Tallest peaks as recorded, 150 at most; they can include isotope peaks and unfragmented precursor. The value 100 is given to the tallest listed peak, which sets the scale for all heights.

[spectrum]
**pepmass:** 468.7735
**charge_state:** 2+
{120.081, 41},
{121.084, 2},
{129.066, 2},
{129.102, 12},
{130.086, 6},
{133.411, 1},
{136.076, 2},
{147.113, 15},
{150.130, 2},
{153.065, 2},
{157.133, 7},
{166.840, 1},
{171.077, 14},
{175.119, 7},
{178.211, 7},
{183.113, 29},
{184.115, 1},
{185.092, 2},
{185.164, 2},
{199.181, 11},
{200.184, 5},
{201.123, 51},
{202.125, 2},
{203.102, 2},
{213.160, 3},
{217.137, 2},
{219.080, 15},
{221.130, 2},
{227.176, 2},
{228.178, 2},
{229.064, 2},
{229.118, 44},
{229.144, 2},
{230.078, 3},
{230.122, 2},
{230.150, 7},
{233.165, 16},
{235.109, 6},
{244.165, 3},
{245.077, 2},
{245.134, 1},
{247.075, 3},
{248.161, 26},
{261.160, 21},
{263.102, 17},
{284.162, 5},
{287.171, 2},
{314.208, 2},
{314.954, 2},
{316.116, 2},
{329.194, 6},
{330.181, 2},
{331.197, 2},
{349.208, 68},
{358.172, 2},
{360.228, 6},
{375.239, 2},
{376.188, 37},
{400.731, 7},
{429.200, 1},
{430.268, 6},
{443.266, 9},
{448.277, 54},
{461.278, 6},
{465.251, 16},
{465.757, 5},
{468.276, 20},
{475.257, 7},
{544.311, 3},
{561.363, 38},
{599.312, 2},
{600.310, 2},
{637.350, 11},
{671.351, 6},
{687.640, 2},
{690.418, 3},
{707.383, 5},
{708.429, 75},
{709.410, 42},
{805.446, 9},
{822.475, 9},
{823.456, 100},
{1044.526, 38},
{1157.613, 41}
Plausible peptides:
- LDFLVTTK, 99%
Calculated mass: 935.5328 Da | Precursor mass error: -0.4 ppm | Bonds covered: 7 of 7 | Observed mass: 935.532 Da | Residues whose order the peaks leave open: none
Identified fragments:
| m/z | ion |
|---|---|
| 823.456 | y(7)+ |
| 708.429 | y(6)+ |
| 349.208 | y(3)+ |
| 448.277 | y(4)+ |
| 201.123 | a(2)+ |
| 229.118 | b(2)+ |
| 120.081 | immonium F |
| 561.363 | y(5)+ |
| 376.188 | b(3)+ |
| 248.161 | y(2)+ |
| 261.160 | int FL |
| 263.102 | int DF |
| 233.165 | int FL-CO |
| 147.113 | y(1)+ |
| 129.102 | y(1)-H2O+ |
| 805.446 | y(7)-H2O+ |
| 230.150 | y(2)-H2O+ |
| 475.257 | int DFLV |
| 430.268 | y(4)-H2O+ |
| 235.109 | int DF-CO |
| 360.228 | int FLV |
| 130.086 | y(1)-NH3+ |
| 461.278 | int FLVT |
| 690.418 | y(6)-H2O+ |
| 213.160 | int LV |
| 230.122 | b(2)+ isotope |
| 121.084 | immonium F isotope |
| 314.208 | int LVT |
| 202.125 | a(2)+ isotope |
| 185.092 | int TT-H2O |
| 203.102 | int TT |
| 331.197 | y(3)-H2O+ |
| 185.164 | int LV-CO |

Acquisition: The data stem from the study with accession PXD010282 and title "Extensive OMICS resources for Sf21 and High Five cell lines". Organisms in this study: Spodoptera frugiperda and Trichoplusia ni. Proteins were subjected to digestion with trypsin. Fragment m/z values are singly charged equivalents where a charge could be assigned, and as recorded otherwise.